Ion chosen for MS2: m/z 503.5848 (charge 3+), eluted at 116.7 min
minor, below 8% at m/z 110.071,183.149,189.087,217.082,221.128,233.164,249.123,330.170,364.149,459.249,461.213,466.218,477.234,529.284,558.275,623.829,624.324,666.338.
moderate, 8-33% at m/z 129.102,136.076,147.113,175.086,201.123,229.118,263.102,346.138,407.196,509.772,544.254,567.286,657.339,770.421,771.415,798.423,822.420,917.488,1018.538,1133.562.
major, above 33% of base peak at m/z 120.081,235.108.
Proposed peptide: DFIDTFLLHMEK, probability 0.99
Mods: none | Chemical formula: C70H105N15O20S | Calculated mass: 1507.7381 Da | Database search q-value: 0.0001 | Precursor neutral mass: 1507.733 Da
Interpreted peaks: 110.071 (imm(H)), 120.081 (imm(F)), 129.102 (y1-H2O+), 147.113 (y1+), 189.087 (int(DT-CO)), 201.123 (int(ID-CO)), 217.082 (int(DT)), 221.128 (int(TF-CO)), 229.118 (int(ID)), 235.108 (a2+), 249.123 (int(TF)), 263.102 (b2+), 346.138 (int(DTF-H2O)), 364.149 (int(DTF)), 407.196 (y3+), 459.249 (y7++), 477.234 (int(FIDT)), 509.772 (y8++), 544.254 (y4+), 558.275 (y9-H2O++), 567.286 (y9++), 623.829 (y10++), 657.339 (y5+), 770.421 (y6+), 917.488 (y7+), 1018.538 (y8+), 1133.562 (y9+)

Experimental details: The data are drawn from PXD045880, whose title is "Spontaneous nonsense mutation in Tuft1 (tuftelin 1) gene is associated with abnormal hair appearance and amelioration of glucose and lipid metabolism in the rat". The sample was prepared from Rattus norvegicus. Sample details: strain: BXH6 recombinant inbred; material: liver; genotype: Tuft1 nonsense mutant. Digestion was done with trypsin. The instrument was Orbitrap Exploris 480, and the fragmentation method was HCD.